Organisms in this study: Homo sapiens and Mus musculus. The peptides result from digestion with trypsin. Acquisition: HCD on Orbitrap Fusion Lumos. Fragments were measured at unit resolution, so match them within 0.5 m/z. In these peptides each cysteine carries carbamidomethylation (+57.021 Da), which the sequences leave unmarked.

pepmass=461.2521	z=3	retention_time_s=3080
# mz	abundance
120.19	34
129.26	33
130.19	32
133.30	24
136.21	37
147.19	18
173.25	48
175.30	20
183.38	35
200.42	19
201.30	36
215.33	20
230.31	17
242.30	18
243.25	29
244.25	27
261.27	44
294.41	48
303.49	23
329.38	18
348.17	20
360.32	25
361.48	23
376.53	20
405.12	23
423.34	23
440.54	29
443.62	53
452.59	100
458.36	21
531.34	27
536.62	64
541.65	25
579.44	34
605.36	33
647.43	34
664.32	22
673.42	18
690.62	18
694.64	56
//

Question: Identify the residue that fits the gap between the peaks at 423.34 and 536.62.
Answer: Subtraction gives 113.28, which matches the residue mass of leucine or isoleucine (L/I) (113.08).

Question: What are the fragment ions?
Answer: 147.19 y1; 294.41 y2; 423.34 y3; 536.62 y4; 230.31 b2; 458.36 b4; 605.36 b5; 303.49 b5^2+; 129.26 y1-H2O; 120.19 imm(F)

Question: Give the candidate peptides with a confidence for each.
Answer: KTIDM[+15.9949]LQIEFK
Confidence: almost certain
Other candidates: n/a